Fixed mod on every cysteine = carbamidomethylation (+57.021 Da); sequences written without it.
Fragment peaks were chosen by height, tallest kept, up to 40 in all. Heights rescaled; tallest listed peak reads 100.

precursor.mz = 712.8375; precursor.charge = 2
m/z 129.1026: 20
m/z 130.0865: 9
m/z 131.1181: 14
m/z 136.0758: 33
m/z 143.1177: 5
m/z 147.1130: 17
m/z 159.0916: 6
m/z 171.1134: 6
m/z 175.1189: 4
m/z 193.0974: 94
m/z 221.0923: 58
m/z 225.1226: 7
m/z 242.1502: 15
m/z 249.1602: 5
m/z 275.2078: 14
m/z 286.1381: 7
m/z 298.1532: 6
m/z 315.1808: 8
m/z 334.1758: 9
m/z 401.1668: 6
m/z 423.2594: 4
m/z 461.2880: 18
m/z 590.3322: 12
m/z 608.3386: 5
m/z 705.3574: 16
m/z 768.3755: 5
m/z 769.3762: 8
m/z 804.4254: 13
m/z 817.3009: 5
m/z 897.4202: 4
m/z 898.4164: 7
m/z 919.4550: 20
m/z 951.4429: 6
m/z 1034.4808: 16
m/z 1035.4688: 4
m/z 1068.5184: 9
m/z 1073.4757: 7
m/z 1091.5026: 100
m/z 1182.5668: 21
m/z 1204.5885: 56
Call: GYLGDDVDEWKK
Chance of being right: 0.99
Calculated mass: 1423.6620 Da
Error: -1.1 ppm
Matched intensity: 80%
Backbone bonds with an ion: 10 of 11
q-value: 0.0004
Precursor neutral mass: 1423.660 Da
Order taken from the database: G1-Y2
Interpreted peaks:
y1-H2O: 129.10
y1-NH3: 130.09
immonium Y: 136.08
internal LG-CO: 143.12
y1: 147.11
immonium W: 159.09
internal LG: 171.11
a2: 193.10
b2: 221.09
y2: 275.21
internal LGD: 286.14
internal WK: 315.18
b3: 334.18
internal LGDD: 401.17
y3: 461.29
y4: 590.33
y5: 705.36
y6: 804.43
y7: 919.46
y8: 1034.48
y9: 1091.50
y10: 1204.59

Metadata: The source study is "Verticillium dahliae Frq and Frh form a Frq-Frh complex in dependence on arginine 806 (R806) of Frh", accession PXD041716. Organism of origin: Verticillium dahliae JR2. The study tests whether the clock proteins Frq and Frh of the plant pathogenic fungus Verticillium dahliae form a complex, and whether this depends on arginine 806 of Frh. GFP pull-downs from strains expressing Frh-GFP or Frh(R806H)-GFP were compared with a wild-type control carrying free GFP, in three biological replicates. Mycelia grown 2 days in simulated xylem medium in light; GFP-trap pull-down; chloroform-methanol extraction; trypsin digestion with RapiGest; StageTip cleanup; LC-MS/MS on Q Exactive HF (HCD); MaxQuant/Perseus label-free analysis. Conditions of this sample: strain: JR2; material: mycelium; medium: simulated xylem medium; time: 2 days; extract: GFP pull-down eluate. Proteolysis was carried out with trypsin. Data acquired on Q Exactive HF. Charge deconvolution was applied to those fragments whose charge was readable.